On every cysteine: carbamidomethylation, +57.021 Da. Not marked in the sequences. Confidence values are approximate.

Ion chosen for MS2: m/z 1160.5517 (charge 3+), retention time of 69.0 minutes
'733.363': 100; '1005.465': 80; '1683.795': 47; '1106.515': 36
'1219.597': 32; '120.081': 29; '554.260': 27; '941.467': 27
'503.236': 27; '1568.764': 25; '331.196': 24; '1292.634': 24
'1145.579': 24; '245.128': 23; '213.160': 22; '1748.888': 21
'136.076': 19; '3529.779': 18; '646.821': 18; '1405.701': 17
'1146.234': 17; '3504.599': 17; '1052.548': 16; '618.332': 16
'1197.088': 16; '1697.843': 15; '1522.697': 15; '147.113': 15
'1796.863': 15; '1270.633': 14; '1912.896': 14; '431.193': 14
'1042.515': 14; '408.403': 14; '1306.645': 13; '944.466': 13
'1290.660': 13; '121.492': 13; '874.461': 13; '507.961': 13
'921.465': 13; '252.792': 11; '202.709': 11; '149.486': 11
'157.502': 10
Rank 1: RTNVFDPFSLDLYDPFEGFLTPSGM[+15.9949]TNAPSK - fairly high
Molecular formula: C158H231N37O50S | Matched intensity: 61% | Bond coverage: 11 of 30 | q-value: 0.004 | Species: Brassica napus | Order taken from the database: R1-F5, P7-D11, P15-F19, P22-A28, P29-S30
Peak annotations:
b6	733.363
y10	1005.465
b14	1683.795
y11	1106.515
y12	1219.597
imm(F)	120.081
y10-CH4SO	941.467
y10++	503.236
b13	1568.764
y3	331.196
b11	1292.634
internal-PF	245.128
imm(Y)	136.076
b11++	646.821
b12	1405.701
b5	618.332
y1	147.113
y17	1796.863
internal-PFEG	431.193
y11-CH4SO	1042.515

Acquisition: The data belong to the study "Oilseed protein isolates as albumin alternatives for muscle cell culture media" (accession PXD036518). Alkaline extraction (pH 12.5), acid precipitation (pH 4.5), resolubilization at pH 7.2, 3 kDa ultrafiltration; DTT/IAA, S-trap trypsin digestion; nanoLC C18 100-min gradient, Orbitrap Exploris 480 DDA. The sample: organism: Brassica napus; material: rapeseed protein isolate; extract: alkaline extraction, acid precipitation, soluble at pH 7.2, ultrafiltration 3 kDa. enzyme=trypsin. Tandem mass spectra were obtained on Orbitrap Exploris 480 by means of HCD fragmentation.